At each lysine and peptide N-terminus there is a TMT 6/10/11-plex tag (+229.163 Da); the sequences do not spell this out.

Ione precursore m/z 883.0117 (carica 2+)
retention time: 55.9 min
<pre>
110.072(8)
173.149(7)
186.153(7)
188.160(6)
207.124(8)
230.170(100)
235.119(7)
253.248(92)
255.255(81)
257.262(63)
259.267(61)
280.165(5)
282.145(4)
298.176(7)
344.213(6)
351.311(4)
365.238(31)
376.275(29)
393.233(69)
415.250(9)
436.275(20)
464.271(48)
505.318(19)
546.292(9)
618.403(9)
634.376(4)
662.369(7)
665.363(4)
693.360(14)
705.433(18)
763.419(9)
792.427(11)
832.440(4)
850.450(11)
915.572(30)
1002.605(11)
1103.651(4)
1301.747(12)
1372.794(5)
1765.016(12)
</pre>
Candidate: YAPTTSPLSIEK
Match confidence: secure
Alternative assignments: n/a
PTMs: only the fixed ones; Molecular formula: C75[13C]8H135N15[15N]2O24; Theoretical neutral mass: 1764.0075 Da; Intensity explained: 54%; Backbone bonds with an ion: 9 of 11; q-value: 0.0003; Protein's organism: Pisum sativum; Residues whose order the peaks leave open: P3-T4, P7-L8
Assigned peaks: 230.170 -> cleaved tag | 393.233 -> b1 | 464.271 -> b2 | 365.238 -> a1 | 915.572 -> y6 | 376.275 -> y1 | 436.275 -> a2 | 505.318 -> y2 | 705.433 -> y4 | 1765.016 -> precursor | 1301.747 -> y10 | 850.450 -> b6 | 1002.605 -> y7 | 763.419 -> b5 | 618.403 -> y3 | 662.369 -> b4 | 298.176 -> int SPL | 1372.794 -> y11 | 280.165 -> int SPL-H2O | 832.440 -> b6-H2O | 1103.651 -> y8 | 634.376 -> a4

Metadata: The sample analysed here came from Lathyrus oleraceus subsp. oleraceus. The sample: material: seed protein isolate. Proteins were proteolysed with trypsin. What were the spectra measured on? Q Exactive.